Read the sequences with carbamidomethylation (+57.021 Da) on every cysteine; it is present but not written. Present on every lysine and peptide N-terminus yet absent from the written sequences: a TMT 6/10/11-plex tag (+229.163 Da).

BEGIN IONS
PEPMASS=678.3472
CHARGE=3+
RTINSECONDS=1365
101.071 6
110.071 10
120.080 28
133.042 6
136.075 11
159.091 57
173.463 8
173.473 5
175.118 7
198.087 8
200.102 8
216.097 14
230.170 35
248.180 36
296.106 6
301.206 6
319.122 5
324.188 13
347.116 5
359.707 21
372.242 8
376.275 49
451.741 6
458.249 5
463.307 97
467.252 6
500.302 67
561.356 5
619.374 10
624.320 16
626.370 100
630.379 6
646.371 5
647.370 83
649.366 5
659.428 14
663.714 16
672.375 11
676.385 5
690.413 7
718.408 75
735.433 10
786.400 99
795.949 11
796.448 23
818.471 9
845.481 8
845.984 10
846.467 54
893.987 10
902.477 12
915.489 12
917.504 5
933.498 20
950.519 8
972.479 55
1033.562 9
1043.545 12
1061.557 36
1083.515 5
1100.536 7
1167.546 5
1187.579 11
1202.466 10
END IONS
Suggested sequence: AAQFAQSQWCYSK, probability 0.99
Calculated mass: 2032.0242 Da
Mass error: -2.2 ppm
Bonds covered: 12 of 12
Protein's organism: Chaetomium thermophilum
Observed mass: 2032.020 Da
Matched peaks: 101.071 is Imm-Q, 120.080 is Imm-F, 133.042 is Imm-C(cam), 136.075 is Imm-Y, 159.091 is Imm-W, 198.087 is int QS-H2O, 200.102 is int AQ, 216.097 is int QS, 230.170 is cleaved tag, 301.206 is b1, 319.122 is int WC-CO, 347.116 is int WC, 372.242 is b2, 376.275 is y1, 463.307 is y2, 500.302 is b3, 619.374 is a4, 626.370 is y3, 647.370 is b4, 690.413 is a5, 718.408 is b5, 786.400 is y4, 818.471 is a6, 846.467 is b6, 915.489 is b7-H2O, 933.498 is b7, 972.479 is y5, 1033.562 is a8, 1043.545 is b8-H2O, 1061.557 is b8, 1083.515 is y6-NH3, 1100.536 is y6, 1187.579 is y7

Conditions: The sample was prepared from Thermochaetoides thermophila. The sample: strain: CGMCC 3.17990; material: mycelium; medium: CCM medium; time: 3 days growth; temperature: 30, 50 and 55 °C mixed in one TMT set; fraction: 4. Protein digestion was performed with trypsin. Peptides were fragmented with HCD and the spectra were recorded on Q Exactive Plus.